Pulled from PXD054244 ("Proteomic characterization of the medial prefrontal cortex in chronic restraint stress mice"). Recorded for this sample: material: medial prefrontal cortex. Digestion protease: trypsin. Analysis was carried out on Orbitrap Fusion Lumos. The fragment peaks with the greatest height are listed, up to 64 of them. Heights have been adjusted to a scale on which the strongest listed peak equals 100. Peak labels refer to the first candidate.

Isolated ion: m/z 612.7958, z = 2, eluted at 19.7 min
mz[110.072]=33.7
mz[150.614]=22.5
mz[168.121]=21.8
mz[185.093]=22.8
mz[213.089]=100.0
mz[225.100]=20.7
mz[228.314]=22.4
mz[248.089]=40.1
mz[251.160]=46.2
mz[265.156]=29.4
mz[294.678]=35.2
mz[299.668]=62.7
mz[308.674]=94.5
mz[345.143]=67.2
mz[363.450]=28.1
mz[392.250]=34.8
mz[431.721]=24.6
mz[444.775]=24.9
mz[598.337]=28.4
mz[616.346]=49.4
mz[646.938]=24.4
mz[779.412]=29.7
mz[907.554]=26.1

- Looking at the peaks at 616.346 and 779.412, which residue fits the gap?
  The two peaks differ by 163.066; this matches tyrosine (Y), residue mass 163.063.

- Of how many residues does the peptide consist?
  Peptide length = 8 residues.

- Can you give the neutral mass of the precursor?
  1223.577 Da, i.e. (m/z − 1.00728) × 2.

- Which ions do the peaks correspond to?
  * 345.143 = y3
* 616.346 = b3
* 248.089 = y2
* 392.250 = b1
* 110.072 = imm H
* 779.412 = b4
* 598.337 = b3-18
* 431.721 = b5-18(2+)

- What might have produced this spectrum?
  (+304.21)-SHSYTPDN
Est. probability: 98%

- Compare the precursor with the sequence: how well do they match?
  The deviation from the calculated m/z of 612.7944 is +2.2 ppm.

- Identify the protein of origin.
  NACHT and WD repeat domain-containing protein 2 (Nwd2, Q6P5U7), residues 1735 to 1742.